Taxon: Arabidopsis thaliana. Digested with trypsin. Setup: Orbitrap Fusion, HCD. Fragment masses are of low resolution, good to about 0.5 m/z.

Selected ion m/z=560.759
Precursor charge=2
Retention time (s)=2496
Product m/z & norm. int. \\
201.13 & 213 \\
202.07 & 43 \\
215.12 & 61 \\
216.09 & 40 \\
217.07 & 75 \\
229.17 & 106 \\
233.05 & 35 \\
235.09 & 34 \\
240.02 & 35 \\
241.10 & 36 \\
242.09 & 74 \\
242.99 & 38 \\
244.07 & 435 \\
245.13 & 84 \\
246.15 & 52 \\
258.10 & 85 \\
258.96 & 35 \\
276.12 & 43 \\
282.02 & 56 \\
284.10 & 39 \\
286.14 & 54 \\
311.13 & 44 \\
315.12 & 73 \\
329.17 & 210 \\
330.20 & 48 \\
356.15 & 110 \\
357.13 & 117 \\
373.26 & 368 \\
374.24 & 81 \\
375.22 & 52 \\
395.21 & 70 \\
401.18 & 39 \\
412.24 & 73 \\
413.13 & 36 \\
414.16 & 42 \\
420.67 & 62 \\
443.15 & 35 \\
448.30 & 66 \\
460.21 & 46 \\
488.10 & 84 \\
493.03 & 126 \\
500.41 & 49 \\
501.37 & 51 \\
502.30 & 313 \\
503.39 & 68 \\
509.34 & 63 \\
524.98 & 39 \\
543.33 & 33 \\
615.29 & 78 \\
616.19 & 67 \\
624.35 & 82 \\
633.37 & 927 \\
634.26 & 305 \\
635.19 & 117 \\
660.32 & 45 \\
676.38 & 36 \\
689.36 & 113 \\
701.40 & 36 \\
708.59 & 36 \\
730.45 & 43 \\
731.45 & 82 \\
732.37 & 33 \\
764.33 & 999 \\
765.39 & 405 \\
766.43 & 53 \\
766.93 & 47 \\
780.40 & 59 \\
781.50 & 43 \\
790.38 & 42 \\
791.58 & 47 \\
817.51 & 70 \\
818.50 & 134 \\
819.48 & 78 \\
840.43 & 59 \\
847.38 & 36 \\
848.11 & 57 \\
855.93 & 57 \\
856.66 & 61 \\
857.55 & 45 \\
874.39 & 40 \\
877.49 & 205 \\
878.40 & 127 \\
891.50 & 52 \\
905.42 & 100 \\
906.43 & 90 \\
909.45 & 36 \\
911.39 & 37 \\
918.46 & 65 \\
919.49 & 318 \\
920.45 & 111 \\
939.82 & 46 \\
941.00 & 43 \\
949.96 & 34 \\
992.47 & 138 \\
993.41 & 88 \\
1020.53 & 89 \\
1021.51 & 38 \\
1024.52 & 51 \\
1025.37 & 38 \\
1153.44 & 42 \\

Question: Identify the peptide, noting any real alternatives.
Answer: GADLMMEPTR
Probability: 99%

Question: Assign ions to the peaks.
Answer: 276.12 y2, 373.26 y3, 502.30 y4, 633.37 y5, 764.33 y6, 877.49 y7, 992.47 y8, 244.07 b3, 357.13 b4, 258.10 y2-H2O, 356.15 y3-NH3, 615.29 y5-H2O, 329.17 a4, 460.21 a5, 918.46 a9, 374.24 y3 M+1, 503.39 y4 M+1, 634.26 y5 M+1, 765.39 y6 M+1, 878.40 y7 M+1, 993.41 y8 M+1

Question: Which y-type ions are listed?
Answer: y2, y3, y4, y5, y6, y7 and y8.

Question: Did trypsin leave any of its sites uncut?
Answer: It has none.